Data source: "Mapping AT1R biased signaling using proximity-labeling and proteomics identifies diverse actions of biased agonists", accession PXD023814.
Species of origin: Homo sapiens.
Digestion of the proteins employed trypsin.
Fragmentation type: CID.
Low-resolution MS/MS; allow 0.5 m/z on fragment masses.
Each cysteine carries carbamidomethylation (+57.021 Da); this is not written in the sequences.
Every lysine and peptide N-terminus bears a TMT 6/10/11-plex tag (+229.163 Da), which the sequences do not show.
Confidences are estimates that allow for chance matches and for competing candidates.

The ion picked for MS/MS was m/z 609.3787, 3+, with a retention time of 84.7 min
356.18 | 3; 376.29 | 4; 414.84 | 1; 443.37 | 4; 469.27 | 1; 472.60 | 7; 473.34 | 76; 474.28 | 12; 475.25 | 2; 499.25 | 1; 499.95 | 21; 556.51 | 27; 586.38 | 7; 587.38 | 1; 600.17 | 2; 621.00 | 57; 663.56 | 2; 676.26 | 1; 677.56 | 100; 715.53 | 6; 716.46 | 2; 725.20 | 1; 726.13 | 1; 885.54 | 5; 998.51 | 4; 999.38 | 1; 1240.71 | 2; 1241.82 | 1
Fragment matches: 376.29 y1 | 473.34 y2 | 586.38 y3 | 715.53 y4 | 885.54 b6 | 443.37 b6 2+ | 998.51 b7 | 499.95 b7 2+ | 556.51 b8 2+ | 1240.71 b9 | 621.00 b9 2+ | 677.56 b10 2+ | 474.28 y2 isotope | 587.38 y3 isotope | 716.46 y4 isotope | 999.38 b7 isotope | 1241.82 b9 isotope
Sequence: GEVWALLLEIPK (secure, 99%)
Calculated mass: 1825.1119 Da | Precursor mass error: +1.3 ppm | Cleavages seen: 6 of 11 | Protein: USP6 N-terminal-like protein (USP6NL, Q92738) | Position in protein: 107-118 | Organism: Homo sapiens | Stretches of unproven order: G1-L6